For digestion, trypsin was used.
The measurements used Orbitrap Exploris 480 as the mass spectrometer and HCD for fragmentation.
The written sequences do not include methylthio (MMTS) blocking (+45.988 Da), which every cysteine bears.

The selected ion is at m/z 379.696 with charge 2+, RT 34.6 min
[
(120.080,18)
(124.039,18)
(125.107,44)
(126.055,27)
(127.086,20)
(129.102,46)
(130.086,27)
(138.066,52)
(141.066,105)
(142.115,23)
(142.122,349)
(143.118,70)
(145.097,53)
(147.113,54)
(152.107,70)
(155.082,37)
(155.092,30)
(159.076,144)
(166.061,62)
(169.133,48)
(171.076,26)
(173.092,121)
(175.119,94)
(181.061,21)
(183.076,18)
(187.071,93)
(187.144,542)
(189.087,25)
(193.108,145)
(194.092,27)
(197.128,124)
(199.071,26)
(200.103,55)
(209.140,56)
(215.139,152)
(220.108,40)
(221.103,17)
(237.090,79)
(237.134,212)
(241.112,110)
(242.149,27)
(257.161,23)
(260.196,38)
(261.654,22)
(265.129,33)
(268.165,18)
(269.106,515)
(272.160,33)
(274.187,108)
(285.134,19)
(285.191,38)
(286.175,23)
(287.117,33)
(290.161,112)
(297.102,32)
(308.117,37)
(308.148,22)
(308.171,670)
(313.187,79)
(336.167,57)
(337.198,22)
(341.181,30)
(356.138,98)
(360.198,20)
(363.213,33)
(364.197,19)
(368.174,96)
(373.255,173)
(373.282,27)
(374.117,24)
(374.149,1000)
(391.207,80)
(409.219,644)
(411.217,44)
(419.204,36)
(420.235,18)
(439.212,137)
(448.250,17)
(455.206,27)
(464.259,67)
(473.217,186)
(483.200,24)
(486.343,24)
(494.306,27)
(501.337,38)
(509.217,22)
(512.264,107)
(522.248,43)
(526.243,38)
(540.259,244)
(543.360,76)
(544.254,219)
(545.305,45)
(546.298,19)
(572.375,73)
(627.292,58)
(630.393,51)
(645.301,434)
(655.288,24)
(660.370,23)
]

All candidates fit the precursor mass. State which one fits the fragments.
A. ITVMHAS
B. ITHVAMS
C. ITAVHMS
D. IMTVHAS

Which one? C, ITAVHMS. Matched ions (b and y): 3 for A, 5 for B, 8 for C and 1 for D.

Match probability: 0.98
Peak labels:
237.090	y2 +MS
374.149	y3 +H
473.217	y4 +V
544.254	y5 +A
645.301	y6 +T
215.139	b2 +IT
286.175	b3 +A
261.654	b5++ +VH
356.138	y3-H2O
455.206	y4-H2O
526.243	y5-H2O
627.292	y6-H2O
197.128	b2-H2O
268.165	b3-H2O
187.144	a2
272.160	TAV internal
308.171	AVH internal
368.174	VHM internal
409.219	TAVH internal
439.212	AVHM internal